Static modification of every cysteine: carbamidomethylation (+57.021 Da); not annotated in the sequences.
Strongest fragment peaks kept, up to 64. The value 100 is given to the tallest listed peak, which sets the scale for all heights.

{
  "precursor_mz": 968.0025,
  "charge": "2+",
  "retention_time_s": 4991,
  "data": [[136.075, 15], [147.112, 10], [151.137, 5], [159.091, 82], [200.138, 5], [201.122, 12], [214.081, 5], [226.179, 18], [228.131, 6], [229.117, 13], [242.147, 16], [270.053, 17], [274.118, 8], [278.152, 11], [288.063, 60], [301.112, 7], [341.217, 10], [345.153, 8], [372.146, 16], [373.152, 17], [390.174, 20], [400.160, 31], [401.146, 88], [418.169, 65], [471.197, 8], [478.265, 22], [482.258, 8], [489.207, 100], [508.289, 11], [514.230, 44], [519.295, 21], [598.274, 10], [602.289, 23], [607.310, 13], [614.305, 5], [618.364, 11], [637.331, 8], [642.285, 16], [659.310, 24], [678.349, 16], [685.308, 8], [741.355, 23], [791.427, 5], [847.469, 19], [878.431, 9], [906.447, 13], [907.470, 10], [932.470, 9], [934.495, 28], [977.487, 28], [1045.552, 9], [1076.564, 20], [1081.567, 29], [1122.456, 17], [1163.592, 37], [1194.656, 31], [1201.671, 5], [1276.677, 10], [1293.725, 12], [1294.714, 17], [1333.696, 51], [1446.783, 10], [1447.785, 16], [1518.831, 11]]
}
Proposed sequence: [Carbamyl]-TSWAIGLSVADLAESIMK, 0.99
Modified residues: carbamylation on the N-terminus
Monoisotopic mass: 1933.9819 Da
Error: +4.4 ppm
Protein match: L-lactate dehydrogenase A chain (LDHA, P00338)
Identified fragments:
  147.112 y1
  278.152 y2
  478.265 y4
  607.310 y5
  678.349 y6
  791.427 y7
  906.447 y8
  977.487 y9
  1076.564 y10
  1163.592 y11
  1276.677 y12
  1333.696 y13
  1446.783 y14
  418.169 b3
  489.207 b4
  602.289 b5
  659.310 b6
  214.081 b2-H2O
  400.160 b3-H2O
  471.197 b4-H2O
  390.174 a3
  201.122 LS internal
  229.117 DL internal
  242.147 AIG internal
  274.118 SW internal
  345.153 SWA internal
  159.091 imm W
  1447.785 y14+i

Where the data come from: The sample comes from Homo sapiens. Recorded for this sample: strain: HCA2-hTert; material: primary fibroblasts; genotype: wild type; treatment: heavy SILAC labeling (13C6 Arg, 13C6 Lys); time: 4 days of labeling; medium: SILAC MEM with 15% dialyzed FBS; setting: confluent quiescent culture; fraction: 7. Fragmentation: HCD.